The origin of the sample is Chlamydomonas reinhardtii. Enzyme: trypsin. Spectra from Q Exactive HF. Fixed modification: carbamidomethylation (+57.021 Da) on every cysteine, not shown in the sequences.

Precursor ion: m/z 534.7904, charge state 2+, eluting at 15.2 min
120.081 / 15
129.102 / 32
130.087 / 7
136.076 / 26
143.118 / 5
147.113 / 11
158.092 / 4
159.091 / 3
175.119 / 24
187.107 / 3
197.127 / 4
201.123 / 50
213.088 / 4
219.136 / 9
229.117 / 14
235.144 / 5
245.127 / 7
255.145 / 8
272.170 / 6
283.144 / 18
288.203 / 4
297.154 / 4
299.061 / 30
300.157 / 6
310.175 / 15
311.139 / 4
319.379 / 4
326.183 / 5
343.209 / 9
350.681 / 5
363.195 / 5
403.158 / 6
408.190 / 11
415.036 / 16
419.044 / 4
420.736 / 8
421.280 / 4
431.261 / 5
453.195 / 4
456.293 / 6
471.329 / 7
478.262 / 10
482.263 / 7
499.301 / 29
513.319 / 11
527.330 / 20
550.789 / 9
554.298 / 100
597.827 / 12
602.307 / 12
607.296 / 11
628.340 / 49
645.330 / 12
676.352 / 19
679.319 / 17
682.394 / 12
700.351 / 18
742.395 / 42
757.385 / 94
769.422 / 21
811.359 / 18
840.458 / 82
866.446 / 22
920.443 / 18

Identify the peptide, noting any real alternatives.
1. DLASKPFYK (99%)

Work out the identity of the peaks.
imm(F)	120.081
y1-H2O	129.102
y1-NH3	130.087
imm(Y)	136.076
y1	147.113
a2	201.123
b2	229.117
b3	300.157
y2	310.175
int(PFY)	408.190
y7²⁺	420.736
y4	554.298
y5	682.394
y6	769.422
y7	840.458

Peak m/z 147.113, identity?
The ion y1 gives the peak at m/z 147.113; it corresponds to the last residue (K), charge 1+.

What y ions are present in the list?
y1, y2, y4, y5, y6 and y7.

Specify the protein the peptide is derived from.
Nucleoside diphosphate kinase (CHLRE_07g325734v5, A0A2K3DJF1), residues 65 to 73.